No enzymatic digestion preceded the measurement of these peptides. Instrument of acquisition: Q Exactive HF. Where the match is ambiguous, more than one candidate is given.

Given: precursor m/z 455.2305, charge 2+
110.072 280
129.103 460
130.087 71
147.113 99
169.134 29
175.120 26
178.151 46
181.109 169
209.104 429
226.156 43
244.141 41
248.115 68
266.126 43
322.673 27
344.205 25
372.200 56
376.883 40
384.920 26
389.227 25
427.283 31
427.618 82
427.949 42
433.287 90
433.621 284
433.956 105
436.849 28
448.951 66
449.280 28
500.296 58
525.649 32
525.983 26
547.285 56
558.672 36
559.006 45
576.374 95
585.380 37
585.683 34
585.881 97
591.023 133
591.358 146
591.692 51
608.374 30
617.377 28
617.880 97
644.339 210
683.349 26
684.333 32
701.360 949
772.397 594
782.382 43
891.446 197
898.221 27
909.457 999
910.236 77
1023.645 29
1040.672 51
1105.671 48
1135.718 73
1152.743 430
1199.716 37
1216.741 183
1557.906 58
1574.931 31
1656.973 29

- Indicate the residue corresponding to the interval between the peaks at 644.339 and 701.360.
  Here the gap is 57.021, a match for glycine (G) with its residue mass of 57.021.

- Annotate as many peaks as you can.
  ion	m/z
y1	175.12
y5	547.29
y6	644.34
y6(2+)	322.67
y7	701.36
y8	772.40
b2	209.10
b3	266.13
y2-H2O	244.14
y7-H2O	683.35
y7-NH3	684.33
b3-H2O	248.12
a2	181.11
prec	909.46
H immonium	110.07

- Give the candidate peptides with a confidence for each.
  HAGPPSTSR
Assignment confidence: 99%